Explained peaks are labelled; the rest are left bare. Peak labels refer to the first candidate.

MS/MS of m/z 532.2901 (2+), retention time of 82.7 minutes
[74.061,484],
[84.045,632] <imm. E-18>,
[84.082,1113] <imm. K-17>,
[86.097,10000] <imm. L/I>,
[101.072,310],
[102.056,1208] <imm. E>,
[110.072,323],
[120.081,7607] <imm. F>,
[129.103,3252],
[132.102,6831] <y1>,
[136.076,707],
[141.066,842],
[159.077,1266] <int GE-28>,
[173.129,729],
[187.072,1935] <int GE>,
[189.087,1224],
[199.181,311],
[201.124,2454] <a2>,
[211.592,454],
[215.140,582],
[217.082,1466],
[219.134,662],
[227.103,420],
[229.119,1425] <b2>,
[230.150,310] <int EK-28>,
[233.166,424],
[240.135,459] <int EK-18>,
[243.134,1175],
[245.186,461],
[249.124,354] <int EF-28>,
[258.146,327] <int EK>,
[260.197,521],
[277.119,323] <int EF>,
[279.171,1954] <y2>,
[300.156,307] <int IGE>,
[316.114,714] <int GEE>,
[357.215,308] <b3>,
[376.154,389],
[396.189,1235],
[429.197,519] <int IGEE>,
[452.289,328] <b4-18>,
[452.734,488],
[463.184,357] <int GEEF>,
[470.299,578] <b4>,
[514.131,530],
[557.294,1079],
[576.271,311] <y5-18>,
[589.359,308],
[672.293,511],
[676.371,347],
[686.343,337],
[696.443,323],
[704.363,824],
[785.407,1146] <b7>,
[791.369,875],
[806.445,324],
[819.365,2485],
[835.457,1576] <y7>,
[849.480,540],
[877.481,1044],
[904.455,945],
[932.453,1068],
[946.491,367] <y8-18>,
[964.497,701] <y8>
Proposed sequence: VEKIGEEFL
Assignment confidence: near certain
PTMs: none; Calculated monoisotopic mass: 1062.5597 Da; Share of listed intensity explained: 62%; Source protein: Glycogen phosphorylase, brain form (PYGB, P11216); Position in protein: 505-513; Taxon: Homo sapiens; Neutral mass: 1062.566 Da; Residues the ladder does not order: G5-E7

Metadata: Species: Homo sapiens. Experimental condition: strain: HAP1; material: cultured cells; extract: HLA class I immunopeptides (W6/32 immunoprecipitation). Note that the peptides were measured with no protease digestion. For these measurements the instrument was Q Exactive HF and fragmentation was done by HCD.